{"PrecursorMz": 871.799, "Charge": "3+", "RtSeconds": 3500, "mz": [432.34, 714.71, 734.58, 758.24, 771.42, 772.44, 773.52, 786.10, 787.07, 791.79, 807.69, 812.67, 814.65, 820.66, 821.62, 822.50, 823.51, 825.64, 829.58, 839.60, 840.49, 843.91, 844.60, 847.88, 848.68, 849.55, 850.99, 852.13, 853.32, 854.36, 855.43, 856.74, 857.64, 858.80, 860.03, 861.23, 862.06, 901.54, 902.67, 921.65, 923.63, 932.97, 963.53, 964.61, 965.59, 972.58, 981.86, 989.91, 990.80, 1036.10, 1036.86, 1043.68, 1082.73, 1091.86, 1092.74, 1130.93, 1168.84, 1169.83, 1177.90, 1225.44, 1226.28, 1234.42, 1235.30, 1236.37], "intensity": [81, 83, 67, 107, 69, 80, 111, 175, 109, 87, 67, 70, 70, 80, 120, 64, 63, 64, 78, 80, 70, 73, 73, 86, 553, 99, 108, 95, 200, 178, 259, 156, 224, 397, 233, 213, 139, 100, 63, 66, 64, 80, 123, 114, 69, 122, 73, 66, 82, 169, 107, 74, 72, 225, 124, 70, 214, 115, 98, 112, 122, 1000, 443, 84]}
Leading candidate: IAATDSVINTLSGQQAAAQNQVTAIK (good)
Modified residues: none
Formula: C110H189N33O40
Explained intensity: 28%
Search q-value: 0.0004
Neutral mass: 2612.375 Da
Assigned peaks:
mz,ion
1234.42,b25^2
1091.86,b22^2
786.10,b16^2
972.58,y9
821.62,b17^2
773.52,y7
758.24,y15^2
901.54,y8
1177.90,b24^2
714.71,y14^2
432.34,y4
1043.68,y10
814.65,y16^2
771.42,b8
902.67,y8 iso1

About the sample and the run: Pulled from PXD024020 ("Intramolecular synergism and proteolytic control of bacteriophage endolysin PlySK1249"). Species listed for the study: Streptococcus agalactiae FSL S3-026 and Streptococcus dysgalactiae subsp. equisimilis SK1249. Digestion enzyme: trypsin. Fragment tolerance: 0.5 m/z.